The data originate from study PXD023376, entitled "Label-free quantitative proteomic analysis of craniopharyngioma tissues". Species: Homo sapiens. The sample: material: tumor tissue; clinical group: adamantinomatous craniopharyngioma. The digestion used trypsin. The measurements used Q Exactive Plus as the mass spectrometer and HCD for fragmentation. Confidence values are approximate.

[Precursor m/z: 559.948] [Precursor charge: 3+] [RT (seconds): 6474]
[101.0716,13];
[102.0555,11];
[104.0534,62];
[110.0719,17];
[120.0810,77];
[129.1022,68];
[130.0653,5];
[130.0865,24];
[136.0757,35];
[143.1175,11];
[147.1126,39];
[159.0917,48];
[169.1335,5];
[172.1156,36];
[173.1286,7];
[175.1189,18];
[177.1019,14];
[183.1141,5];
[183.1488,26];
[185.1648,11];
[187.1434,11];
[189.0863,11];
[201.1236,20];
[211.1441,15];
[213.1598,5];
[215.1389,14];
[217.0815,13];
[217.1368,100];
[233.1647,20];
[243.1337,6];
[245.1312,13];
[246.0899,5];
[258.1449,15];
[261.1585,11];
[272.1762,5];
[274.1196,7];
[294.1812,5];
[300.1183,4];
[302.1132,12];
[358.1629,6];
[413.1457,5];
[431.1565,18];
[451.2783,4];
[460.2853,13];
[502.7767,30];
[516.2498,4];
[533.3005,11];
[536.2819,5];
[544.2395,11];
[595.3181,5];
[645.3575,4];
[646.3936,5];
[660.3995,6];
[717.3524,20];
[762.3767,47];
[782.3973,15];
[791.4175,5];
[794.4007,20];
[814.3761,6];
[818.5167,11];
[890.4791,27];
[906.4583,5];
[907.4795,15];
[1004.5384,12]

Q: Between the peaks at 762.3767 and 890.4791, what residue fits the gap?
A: The two peaks differ by 128.1024; this matches lysine (K), residue mass 128.0950.

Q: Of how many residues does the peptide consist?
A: 13 residues long.

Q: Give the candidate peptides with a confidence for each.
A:
  MLEDWIKPENFQK [secure]

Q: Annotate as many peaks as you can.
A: 101.0716 Q immonium | 102.0555 E immonium | 104.0534 M immonium | 120.0810 F immonium | 129.1022 y1-H2O | 130.0865 y1-NH3 | 147.1126 y1 | 159.0917 W immonium | 215.1389 internal-LE-CO | 217.1368 a2 | 243.1337 internal-LE | 245.1312 b2 | 258.1449 y2-NH3 | 274.1196 internal-DW-CO | 302.1132 internal-DW | 358.1629 internal-LED | 413.1457 internal-EDW-H2O | 431.1565 internal-EDW | 536.2819 y4 | 544.2395 internal-LEDW | 595.3181 y9^2 | 717.3524 y11^2 | 762.3767 y6 | 890.4791 y7

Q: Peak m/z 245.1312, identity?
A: The peak at m/z 245.1312 is the ion b2, which here means the first 2 residues (ML), charge 1+.